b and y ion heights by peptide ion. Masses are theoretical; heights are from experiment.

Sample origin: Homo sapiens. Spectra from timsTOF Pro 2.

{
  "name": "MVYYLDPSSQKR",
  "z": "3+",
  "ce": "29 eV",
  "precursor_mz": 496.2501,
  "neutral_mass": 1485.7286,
  "data": [[303.214, 56.93, "y2"], [351.698, 100.00, "y6^2"], [409.212, 40.28, "y7^2"], [431.272, 8.33, "y3"], [518.305, 34.72, "y4"], [547.285, 32.64, "y9^2"], [605.337, 20.84, "y5"], [702.389, 54.88, "y6"], [817.416, 15.97, "y7"], [930.500, 19.45, "y8"], [1093.564, 29.17, "y9"]]
}

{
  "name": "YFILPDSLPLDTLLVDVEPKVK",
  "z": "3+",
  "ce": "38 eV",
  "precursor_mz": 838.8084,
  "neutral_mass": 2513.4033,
  "data": [[311.139, 40.82, "b2"], [374.276, 55.08, "y3"], [424.223, 44.90, "b3"], [471.329, 83.69, "y4"], [537.307, 46.95, "b4"], [783.461, 100.00, "y14^2"], [814.467, 42.85, "y7"], [836.419, 42.85, "b7"], [989.559, 24.49, "y18^2"]]
}

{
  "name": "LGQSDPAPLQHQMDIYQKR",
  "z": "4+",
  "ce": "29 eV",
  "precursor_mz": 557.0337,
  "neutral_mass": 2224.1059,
  "data": [[501.230, 91.36, "b5"], [541.277, 37.94, "y8^2"], [594.336, 41.38, "y4"], [609.806, 44.82, "y9^2"], [707.420, 37.94, "y5"], [778.904, 100.00, "y12^2"], [814.422, 79.30, "y13^2"], [862.949, 17.24, "y14^2"], [1081.546, 17.24, "y8"], [1218.605, 43.12, "y9"]]
}

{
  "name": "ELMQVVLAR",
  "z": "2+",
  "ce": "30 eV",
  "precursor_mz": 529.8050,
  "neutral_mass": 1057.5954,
  "data": [[243.134, 10.74, "b2"], [359.240, 72.71, "y3"], [374.174, 33.89, "b3"], [458.309, 100.00, "y4"], [502.233, 36.35, "b4"], [557.377, 76.03, "y5"], [685.436, 79.35, "y6"], [816.476, 51.22, "y7"], [929.560, 18.18, "y8"]]
}

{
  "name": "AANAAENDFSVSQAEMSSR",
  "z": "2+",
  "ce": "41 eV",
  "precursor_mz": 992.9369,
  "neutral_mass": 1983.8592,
  "data": [[257.124, 10.68, "b3"], [262.151, 100.00, "y2"], [328.162, 46.61, "b4"], [349.183, 37.87, "y3"], [399.199, 12.62, "b5"], [480.223, 38.84, "y4"], [528.241, 57.28, "b6"], [609.266, 72.80, "y5"], [642.284, 96.09, "b7"], [680.303, 42.72, "y6"], [757.311, 45.63, "b8"], [808.362, 24.27, "y7"], [895.394, 26.22, "y8"], [904.380, 10.68, "b9"], [994.462, 58.25, "y9"], [1081.494, 54.35, "y10"], [1090.480, 24.27, "b11"], [1177.512, 20.39, "b12"], [1228.563, 53.42, "y11"], [1343.590, 31.08, "y12"], [1376.608, 52.44, "b14"], [1457.633, 21.36, "y13"], [1505.650, 26.22, "b15"], [1586.675, 9.71, "y14"], [1636.691, 9.71, "b16"], [1657.712, 33.01, "y15"]]
}

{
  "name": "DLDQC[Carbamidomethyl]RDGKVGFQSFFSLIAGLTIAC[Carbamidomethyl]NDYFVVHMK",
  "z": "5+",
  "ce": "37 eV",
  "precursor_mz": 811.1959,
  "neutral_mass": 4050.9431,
  "data": [[278.153, 71.88, "y2"], [415.212, 100.00, "y3"], [472.204, 35.94, "b4"], [514.281, 81.25, "y4"], [613.349, 42.19, "y5"], [692.313, 65.62, "y11^2"], [760.417, 51.56, "y6"], [788.336, 40.62, "b6"], [799.379, 45.31, "y13^2"], [803.868, 39.06, "b14^2"], [877.402, 57.81, "b15^2"], [884.431, 17.19, "y15^2"], [919.950, 18.75, "y16^2"], [923.481, 17.19, "y7"], [994.452, 60.94, "b17^2"], [1038.508, 46.88, "y8"], [1050.994, 60.94, "b18^2"], [1088.479, 40.62, "b9"], [1143.055, 37.50, "b20^2"], [1152.551, 18.75, "y9"], [1171.565, 46.88, "b21^2"], [1278.631, 71.88, "b23^2"], [1312.581, 18.75, "y10"], [1383.618, 40.62, "y11"]]
}

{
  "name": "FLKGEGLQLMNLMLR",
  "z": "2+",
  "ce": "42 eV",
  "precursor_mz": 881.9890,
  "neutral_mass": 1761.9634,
  "data": [[261.160, 63.09, "b2"], [288.203, 32.30, "y2"], [419.243, 100.00, "y3"], [446.276, 20.00, "b4"], [532.328, 15.38, "y4"], [646.370, 53.86, "y5"], [745.424, 16.92, "b7"], [777.411, 15.38, "y6"], [873.483, 18.46, "b8"], [890.495, 36.91, "y7"], [986.567, 43.07, "b9"], [1018.554, 38.45, "y8"], [1188.659, 63.09, "y10"], [1231.650, 15.38, "b11"], [1317.702, 15.38, "y11"], [1374.723, 15.38, "y12"]]
}